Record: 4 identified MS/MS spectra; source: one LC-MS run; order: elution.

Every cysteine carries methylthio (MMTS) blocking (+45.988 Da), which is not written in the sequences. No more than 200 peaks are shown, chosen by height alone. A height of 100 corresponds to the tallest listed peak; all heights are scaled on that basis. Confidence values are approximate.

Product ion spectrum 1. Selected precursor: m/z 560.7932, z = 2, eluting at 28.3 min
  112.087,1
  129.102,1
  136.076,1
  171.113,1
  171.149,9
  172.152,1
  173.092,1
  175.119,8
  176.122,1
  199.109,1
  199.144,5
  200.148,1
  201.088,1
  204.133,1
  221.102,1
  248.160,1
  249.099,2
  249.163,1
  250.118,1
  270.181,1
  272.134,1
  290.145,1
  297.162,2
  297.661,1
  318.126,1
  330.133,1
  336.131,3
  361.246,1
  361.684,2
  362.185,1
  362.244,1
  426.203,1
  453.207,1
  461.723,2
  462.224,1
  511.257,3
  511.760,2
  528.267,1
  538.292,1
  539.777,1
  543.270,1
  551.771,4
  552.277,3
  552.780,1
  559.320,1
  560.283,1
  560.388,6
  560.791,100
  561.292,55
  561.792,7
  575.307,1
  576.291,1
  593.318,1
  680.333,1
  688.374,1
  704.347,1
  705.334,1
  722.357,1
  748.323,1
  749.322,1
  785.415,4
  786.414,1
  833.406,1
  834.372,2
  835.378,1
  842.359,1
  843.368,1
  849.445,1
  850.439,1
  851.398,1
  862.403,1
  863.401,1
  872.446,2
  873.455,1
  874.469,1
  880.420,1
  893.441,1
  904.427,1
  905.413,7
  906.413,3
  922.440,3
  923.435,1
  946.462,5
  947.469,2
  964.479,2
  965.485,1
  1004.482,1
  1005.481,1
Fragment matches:
175.12 → y1
290.15 → y2
593.32 → y4
297.16 → y4++
722.36 → y5
361.68 → y5++
851.40 → y6
426.20 → y6++
922.44 → y7
461.72 → y7++
511.26 → y8++
199.14 → b2
270.18 → b3
528.27 → b5
946.46 → b8
272.13 → y2-H2O
575.31 → y4-H2O
576.29 → y4-NH3
704.35 → y5-H2O
705.33 → y5-NH3
834.37 → y6-NH3
904.43 → y7-H2O
905.41 → y7-NH3
453.21 → y7-NH3++
1004.48 → y8-NH3
171.15 → a2
560.79 → parent++
171.11 → internal-VA
173.09 → internal-AE-CO
201.09 → internal-AE
112.09 → R-NH3 immonium
172.15 → a2 M+1
176.12 → y1 M+1
200.15 → b2 M+1
297.66 → y4++ M+1
362.19 → y5++ M+1
462.22 → y7++ M+1
511.76 → y8++ M+1
561.29 → parent++ M+1
561.79 → parent++ M+2
835.38 → y6-NH3 M+1
906.41 → y7-NH3 M+1
947.47 → b8 M+1
1005.48 → y8-NH3 M+1
Suggested sequence: VVAEEFRDR
How sure: 99%
Calculated mass: 1119.5673 Da; Backbone bonds with an ion: 7 of 8; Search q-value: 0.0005; Protein: Apolipoprotein A-I (Apoa1, P04639); Location: 162-170; Protein's organism: Rattus norvegicus

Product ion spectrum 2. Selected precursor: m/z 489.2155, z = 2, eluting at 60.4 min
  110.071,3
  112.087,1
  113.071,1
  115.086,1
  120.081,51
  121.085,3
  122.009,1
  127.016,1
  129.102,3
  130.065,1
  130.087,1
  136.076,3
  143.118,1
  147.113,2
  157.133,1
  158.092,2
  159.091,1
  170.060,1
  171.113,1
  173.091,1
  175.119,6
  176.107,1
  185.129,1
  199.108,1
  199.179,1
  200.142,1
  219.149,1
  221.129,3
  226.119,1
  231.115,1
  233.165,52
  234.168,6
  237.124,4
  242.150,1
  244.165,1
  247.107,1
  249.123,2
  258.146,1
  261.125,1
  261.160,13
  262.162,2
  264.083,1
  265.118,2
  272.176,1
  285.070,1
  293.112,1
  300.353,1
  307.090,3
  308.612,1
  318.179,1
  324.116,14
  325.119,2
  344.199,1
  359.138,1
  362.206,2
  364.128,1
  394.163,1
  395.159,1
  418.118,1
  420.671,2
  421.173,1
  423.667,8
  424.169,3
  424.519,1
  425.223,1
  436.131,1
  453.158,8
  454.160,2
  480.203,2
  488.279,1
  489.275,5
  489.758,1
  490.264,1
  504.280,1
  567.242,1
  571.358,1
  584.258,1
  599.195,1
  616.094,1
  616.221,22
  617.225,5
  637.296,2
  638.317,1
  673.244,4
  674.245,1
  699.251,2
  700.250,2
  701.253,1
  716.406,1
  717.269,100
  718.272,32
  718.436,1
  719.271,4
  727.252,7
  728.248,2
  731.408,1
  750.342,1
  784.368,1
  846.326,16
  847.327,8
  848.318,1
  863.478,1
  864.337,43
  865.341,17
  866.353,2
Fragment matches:
175.12 → y1
324.12 → y2
453.16 → y3
616.22 → y4
308.61 → y4++
717.27 → y5
359.14 → y5++
864.34 → y6
261.16 → b2
362.21 → b3
158.09 → y1-NH3
307.09 → y2-NH3
436.13 → y3-NH3
599.20 → y4-NH3
846.33 → y6-H2O
423.67 → y6-H2O++
344.20 → b3-H2O
233.17 → a2
221.13 → internal-FT-CO
231.12 → internal-FT-H2O
237.12 → internal-TY-CO
247.11 → internal-TY-H2O
249.12 → internal-FT
265.12 → internal-TY
293.11 → internal-YE
394.16 → internal-TYE
112.09 → R-NH3 immonium
120.08 → F immonium
136.08 → Y immonium
121.09 → F immonium M+1
234.17 → a2 M+1
262.16 → b2 M+1
325.12 → y2 M+1
424.17 → y6-H2O++ M+1
454.16 → y3 M+1
617.23 → y4 M+1
718.27 → y5 M+1
719.27 → y5 M+2
847.33 → y6-H2O M+1
865.34 → y6 M+1
Suggested sequence: IFTYECR
How sure: 99%
Calculated mass: 976.4147 Da; Backbone bonds with an ion: 6 of 6; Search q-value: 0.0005; Protein: L-gulonolactone oxidase (Gulo, P10867); Location: 295-301; Protein's organism: Rattus norvegicus

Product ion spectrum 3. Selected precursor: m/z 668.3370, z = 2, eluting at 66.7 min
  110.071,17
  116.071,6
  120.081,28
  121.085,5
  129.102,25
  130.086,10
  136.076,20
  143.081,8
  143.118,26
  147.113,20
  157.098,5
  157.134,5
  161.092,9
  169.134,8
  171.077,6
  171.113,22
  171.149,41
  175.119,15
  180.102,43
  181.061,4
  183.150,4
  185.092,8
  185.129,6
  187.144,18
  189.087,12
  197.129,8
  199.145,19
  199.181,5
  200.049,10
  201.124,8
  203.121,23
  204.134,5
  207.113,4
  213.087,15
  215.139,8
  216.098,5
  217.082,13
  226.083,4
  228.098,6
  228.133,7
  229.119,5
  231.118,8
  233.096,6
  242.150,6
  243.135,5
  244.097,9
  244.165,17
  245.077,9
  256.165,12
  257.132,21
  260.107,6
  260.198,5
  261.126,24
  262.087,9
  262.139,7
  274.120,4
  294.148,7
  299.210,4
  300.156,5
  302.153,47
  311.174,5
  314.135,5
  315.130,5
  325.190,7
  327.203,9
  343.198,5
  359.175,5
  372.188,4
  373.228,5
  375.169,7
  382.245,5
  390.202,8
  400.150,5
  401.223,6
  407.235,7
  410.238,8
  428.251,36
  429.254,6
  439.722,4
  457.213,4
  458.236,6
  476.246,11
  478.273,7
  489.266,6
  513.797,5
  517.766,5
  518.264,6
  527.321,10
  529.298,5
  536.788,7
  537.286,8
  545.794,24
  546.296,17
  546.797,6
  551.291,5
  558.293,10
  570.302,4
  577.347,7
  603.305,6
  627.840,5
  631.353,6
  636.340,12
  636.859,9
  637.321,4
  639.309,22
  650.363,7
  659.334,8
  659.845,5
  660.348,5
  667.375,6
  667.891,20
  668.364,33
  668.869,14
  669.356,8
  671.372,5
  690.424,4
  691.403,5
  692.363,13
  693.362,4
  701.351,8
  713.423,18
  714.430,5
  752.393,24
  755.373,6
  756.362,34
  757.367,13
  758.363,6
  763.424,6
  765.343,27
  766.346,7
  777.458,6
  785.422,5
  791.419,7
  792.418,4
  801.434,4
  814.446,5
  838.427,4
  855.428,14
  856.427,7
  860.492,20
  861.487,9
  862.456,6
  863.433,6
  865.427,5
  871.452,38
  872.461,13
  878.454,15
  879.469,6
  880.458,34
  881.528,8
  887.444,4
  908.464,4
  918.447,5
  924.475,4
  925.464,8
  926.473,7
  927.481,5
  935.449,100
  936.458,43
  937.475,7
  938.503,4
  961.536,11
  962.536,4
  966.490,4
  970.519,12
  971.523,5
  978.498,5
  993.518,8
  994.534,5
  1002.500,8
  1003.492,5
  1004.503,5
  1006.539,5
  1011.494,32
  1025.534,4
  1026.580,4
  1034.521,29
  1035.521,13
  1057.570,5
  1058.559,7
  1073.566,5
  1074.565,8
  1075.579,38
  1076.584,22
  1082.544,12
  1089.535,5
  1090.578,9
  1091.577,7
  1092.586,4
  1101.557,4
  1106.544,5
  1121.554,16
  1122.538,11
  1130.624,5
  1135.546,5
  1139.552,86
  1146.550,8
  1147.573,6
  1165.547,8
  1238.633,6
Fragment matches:
147.11 → y1
262.14 → y2
390.20 → y3
489.27 → y4
765.34 → y6
439.72 → y7++
935.45 → y8
1034.52 → y9
517.77 → y9++
1165.55 → y10
171.11 → b2
302.15 → b3
401.22 → b4
458.24 → b5
129.10 → y1-H2O
130.09 → y1-NH3
372.19 → y3-H2O
701.35 → y6-CH4SO
871.45 → y8-CH4SO
970.52 → y9-CH4SO
1101.56 → y10-CH4SO
143.12 → a2
373.23 → a4
636.34 → parent-CH4SO++
659.33 → parent-H2O++
300.16 → internal-GIE
375.17 → internal-M(ox)VQ
518.26 → y9++ M+1
766.35 → y6 M+1
872.46 → y8-CH4SO M+1
936.46 → y8 M+1
971.52 → y9-CH4SO M+1
1035.52 → y9 M+1
Suggested sequence: GLMVGIEM(ox)VQDK
How sure: 99%
Calculated mass: 1334.6574 Da; Backbone bonds with an ion: 9 of 11; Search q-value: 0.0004; Protein: Alanine--glyoxylate aminotransferase 2, mitochondrial (Agxt2, Q64565); Location: 433-444; Protein's organism: Rattus norvegicus

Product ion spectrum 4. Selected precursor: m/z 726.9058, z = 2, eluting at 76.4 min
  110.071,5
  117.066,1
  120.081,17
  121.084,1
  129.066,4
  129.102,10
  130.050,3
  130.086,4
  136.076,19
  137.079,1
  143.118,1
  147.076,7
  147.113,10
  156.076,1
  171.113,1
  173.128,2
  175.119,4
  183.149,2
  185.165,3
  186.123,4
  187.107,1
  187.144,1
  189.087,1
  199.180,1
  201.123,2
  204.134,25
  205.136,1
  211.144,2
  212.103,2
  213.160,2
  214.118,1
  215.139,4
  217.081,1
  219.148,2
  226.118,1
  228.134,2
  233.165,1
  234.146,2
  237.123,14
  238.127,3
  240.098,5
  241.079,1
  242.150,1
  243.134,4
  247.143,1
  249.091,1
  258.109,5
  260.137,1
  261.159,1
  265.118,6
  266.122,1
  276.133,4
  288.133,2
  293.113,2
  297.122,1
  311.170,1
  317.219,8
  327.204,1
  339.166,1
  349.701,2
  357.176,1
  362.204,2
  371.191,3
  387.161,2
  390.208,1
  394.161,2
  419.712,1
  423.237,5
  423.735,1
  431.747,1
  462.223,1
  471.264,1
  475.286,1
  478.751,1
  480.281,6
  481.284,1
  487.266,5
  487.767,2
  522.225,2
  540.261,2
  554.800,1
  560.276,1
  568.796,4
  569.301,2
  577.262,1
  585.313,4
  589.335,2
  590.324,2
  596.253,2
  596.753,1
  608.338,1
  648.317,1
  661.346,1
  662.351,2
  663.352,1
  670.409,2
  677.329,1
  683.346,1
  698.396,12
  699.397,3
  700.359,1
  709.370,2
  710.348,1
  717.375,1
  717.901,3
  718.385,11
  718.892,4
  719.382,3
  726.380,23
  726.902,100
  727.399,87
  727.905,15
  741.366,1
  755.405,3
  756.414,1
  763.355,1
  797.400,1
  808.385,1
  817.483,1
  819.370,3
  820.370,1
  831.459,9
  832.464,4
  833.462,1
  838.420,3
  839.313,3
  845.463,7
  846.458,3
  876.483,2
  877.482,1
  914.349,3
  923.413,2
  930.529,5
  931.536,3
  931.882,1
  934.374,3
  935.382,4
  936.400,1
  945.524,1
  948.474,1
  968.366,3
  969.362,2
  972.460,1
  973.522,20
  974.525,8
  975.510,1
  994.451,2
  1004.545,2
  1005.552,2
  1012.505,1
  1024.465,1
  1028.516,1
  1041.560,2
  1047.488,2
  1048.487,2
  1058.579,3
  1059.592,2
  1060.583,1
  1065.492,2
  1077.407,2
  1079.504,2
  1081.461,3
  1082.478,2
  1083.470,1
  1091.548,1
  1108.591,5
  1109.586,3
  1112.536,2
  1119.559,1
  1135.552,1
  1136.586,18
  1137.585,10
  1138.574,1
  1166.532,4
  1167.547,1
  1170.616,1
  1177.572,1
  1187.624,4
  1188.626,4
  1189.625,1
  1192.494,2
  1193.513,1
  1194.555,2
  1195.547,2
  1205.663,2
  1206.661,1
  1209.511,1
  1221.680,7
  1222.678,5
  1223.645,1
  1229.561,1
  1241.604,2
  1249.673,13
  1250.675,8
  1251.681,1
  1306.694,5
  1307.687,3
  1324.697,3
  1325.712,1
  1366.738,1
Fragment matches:
147.11 → y1
204.13 → y2
317.22 → y3
480.28 → y4
608.34 → y5
755.41 → y6
471.26 → b4
585.31 → b5
698.40 → b6
349.70 → b6++
845.46 → b7
423.24 → b7++
973.52 → b8
487.27 → b8++
1136.59 → b9
568.80 → b9++
1249.67 → b10
1306.69 → b11
129.10 → y1-H2O
130.09 → y1-NH3
186.12 → y2-H2O
187.11 → y2-NH3
478.75 → b8-NH3++
1119.56 → b9-NH3
945.52 → a8
1108.59 → a9
1221.68 → a10
717.90 → parent-H2O++
718.39 → parent-NH3++
726.90 → parent++
143.12 → internal-IG-CO
171.11 → internal-IG
228.13 → internal-NL
233.17 → internal-IF-CO
261.16 → internal-IF
276.13 → internal-FQ
120.08 → F immonium
136.08 → Y immonium
121.08 → F immonium M+1
137.08 → Y immonium M+1
205.14 → y2 M+1
423.74 → b7++ M+1
481.28 → y4 M+1
487.77 → b8++ M+1
569.30 → b9++ M+1
699.40 → b6 M+1
718.89 → parent-NH3++ M+1
727.40 → parent++ M+1
727.91 → parent++ M+2
756.41 → y6 M+1
974.53 → b8 M+1
1109.59 → a9 M+1
1137.59 → b9 M+1
1222.68 → a10 M+1
1250.68 → b10 M+1
1251.68 → b10 M+2
1307.69 → b11 M+1
Suggested sequence: RSNLNIFQYIGK
How sure: 99%
Calculated mass: 1451.7885 Da; Backbone bonds with an ion: 8 of 11; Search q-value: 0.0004; Protein: Microsomal triglyceride transfer protein large subunit (Mttp, D4A1W8); Location: 645-656; Protein's organism: Rattus norvegicus

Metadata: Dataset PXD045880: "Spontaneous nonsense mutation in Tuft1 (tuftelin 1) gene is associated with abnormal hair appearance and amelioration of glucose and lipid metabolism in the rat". Taxon: Rattus norvegicus. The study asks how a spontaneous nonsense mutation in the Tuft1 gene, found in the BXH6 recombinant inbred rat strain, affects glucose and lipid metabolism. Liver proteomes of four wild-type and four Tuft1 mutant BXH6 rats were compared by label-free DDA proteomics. The protein sample was treated with trypsin for digestion. Instrument: Orbitrap Exploris 480 (fragmentation by HCD).